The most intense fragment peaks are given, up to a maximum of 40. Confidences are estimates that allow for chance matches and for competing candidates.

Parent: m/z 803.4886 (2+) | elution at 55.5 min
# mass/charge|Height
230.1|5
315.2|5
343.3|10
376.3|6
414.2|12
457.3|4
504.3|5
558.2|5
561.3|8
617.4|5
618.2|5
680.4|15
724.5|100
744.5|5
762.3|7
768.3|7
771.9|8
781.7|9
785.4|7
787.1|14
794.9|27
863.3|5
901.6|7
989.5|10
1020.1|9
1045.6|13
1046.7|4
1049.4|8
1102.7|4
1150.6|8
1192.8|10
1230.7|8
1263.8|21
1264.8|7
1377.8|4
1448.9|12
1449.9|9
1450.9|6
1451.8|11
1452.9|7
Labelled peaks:
mz,ion
376.3,y1
504.3,y2
617.4,y3
901.6,y7
1045.6,y9
1192.8,y10
1263.8,y11
343.3,b1
414.2,b2
561.3,b3
618.2,b4
762.3,b6
989.5,b9
1102.7,b10
1230.7,b11
744.5,b6-H2O
315.2,a1
1046.7,y9 M+1
1264.8,y11 M+1
Plausible peptides:
#1 (tmt)-IAFGSGGGLLQK(tmt) - 99%
Modifications: a TMT 6/10/11-plex tag on the N-terminus and a TMT 6/10/11-plex tag on K12
Chemical formula: C68[13C]8H126N16[15N]2O19
Theoretical neutral mass: 1604.9656 Da
Mass error: -1.8 ppm
Cleavages seen: 9 of 11
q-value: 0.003
Protein: Nicotinamide phosphoribosyltransferase (NAMPT, P43490)
Species: Homo sapiens
Precursor neutral mass: 1604.963 Da
Cleavage: one end was not made by the enzyme
Stretches of unproven order: G7-L9

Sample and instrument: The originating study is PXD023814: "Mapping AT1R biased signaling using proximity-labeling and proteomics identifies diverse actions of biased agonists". Derived from Homo sapiens. Sample details: material: cells (streptavidin-enriched proximity-labeled proteins); genotype: doxycycline-inducible AT1R-APEX overexpression; extract: biotin-streptavidin enrichment; method: TMT multiplexed labeling, Orbitrap. The proteins underwent trypsin digestion. Frag. method: CID. Fragments were measured at unit resolution, so match them within 0.5 m/z.